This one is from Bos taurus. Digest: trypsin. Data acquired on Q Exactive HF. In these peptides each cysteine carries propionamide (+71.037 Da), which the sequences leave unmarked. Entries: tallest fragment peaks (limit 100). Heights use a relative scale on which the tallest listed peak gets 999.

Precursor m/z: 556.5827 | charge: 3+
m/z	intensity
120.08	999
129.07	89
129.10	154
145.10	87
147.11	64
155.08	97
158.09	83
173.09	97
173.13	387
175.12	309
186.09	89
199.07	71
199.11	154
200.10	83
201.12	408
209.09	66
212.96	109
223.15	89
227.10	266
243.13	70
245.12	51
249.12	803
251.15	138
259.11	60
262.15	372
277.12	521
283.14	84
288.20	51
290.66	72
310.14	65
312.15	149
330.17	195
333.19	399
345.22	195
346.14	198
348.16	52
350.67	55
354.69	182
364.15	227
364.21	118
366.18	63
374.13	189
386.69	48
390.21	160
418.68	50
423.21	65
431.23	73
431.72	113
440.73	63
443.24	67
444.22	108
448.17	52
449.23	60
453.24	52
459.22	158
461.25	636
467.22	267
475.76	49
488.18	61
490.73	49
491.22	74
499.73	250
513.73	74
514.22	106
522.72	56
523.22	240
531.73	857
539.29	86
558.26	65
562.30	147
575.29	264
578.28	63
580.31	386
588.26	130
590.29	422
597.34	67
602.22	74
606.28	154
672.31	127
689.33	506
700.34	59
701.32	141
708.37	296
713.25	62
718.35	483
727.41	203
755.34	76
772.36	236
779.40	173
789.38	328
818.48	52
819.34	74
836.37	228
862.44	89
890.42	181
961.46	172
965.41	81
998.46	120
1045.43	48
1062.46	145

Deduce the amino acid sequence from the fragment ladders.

The precursor ion (m/z 556.5827, charge 3+) has a neutral mass of 1666.726 Da.

In the y series, reading runs from the C-terminus and begins at water plus a proton (19.018):
y1 175.12: +156.10 = R
y2 262.15: +87.03 = S
y3 333.19: +71.04 = A
y4 461.25: +128.06 = Q
y5 575.29: +114.04 = N
y6 689.33: +114.04 = N
y7 836.37: +147.04 = M(+15.99)
y8 965.41: +129.04 = E
y9 1062.46: +97.05 = P
End of the y ladder to MH+: 605.27 = a gap of unknown composition

b series, read from the N-terminus, beginning at a proton (1.007):
b2 277.12: +276.11 = a gap consistent with E + F
b3 364.15: +87.03 = S
b5 606.28: +242.13 = a gap consistent with E + L/I, or K + N

Reading, N- to C-terminus: <276.11>S<242.13>PEM[Oxidation]NNQASR (unresolved stretches are given as masses).

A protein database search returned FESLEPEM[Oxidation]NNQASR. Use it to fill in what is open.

The gap of 276.11 is FE, calculated 276.111.
The gap of 242.13 is LE, calculated 242.127.
Calculated mass 1666.726 Da; observed 1666.726 Da.

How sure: near certain
Annotated peaks: 120.08 imm(F), 158.09 y1-NH3, 173.13 internal SL-CO, 175.12 y1, 199.11 internal EP-CO, 200.10 internal QA, 201.12 internal SL, 209.09 internal EP-H2O, 227.10 internal EP, 243.13 internal LE, 245.12 y2-NH3, 249.12 a2, 259.11 b2-H2O, 262.15 y2, 277.12 b2, 312.15 internal ESL-H2O, 330.17 internal ESL, 333.19 y3, 346.14 b3-H2O, 364.15 b3, 374.13 internal PEM[Oxidation], 386.69 y7-CH4SO^2, 418.68 y7^2, 443.24 y4-H2O, 444.22 y4-NH3, 461.25 y4, 488.18 internal PEM[Oxidation]N, 522.72 y9-H2O^2, 523.22 y9-NH3^2, 531.73 y9^2, 558.26 y5-NH3, 575.29 y5, 588.26 b5-H2O, 602.22 internal PEM[Oxidation]NN, 606.28 b5, 672.31 y6-NH3, 689.33 y6, 819.34 y7-NH3, 836.37 y7, 965.41 y8, 998.46 y9-CH4SO, 1045.43 y9-NH3, 1062.46 y9
Likely also present: HLDTLQATAQEAQSR, 3+, precursor 556.95. Ions: 251.15 b2, 366.18 b3, 390.21 y3, 467.22 b4, 580.31 b5, 590.29 y5, 708.37 b6, 718.35 y6, 779.40 b7, 789.38 y7